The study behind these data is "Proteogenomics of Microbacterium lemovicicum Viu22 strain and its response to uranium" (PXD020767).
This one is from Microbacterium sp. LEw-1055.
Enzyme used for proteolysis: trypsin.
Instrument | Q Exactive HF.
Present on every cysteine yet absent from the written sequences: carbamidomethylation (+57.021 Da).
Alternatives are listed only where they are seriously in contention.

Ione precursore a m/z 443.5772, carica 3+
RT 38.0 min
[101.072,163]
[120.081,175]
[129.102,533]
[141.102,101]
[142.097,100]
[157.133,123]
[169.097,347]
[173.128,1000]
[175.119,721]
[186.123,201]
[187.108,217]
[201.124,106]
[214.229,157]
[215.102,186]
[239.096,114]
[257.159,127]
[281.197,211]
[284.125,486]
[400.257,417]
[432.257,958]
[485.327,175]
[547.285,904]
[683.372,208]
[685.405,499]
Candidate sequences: {"GKLTPADVDGTVR": "near certain"}
Modifications: none | Calculated monoisotopic mass: 1327.7096 Da | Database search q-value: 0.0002 | Observed mass: 1327.710 Da
Matched peaks: 173.128 int. TV-CO, 432.257 y(4)+, 547.285 y(5)+, 175.119 y(1)+, 284.125 int. PAD, 400.257 b(4)+, 169.097 b(2)-NH3+, 187.108 int. DV-CO, 281.197 b(3)-H2O+, 683.372 b(7)+, 186.123 b(2)+, 215.102 int. DV, 257.159 y(2)-NH3+, 201.124 int. TV, 141.102 b(3)-H2O++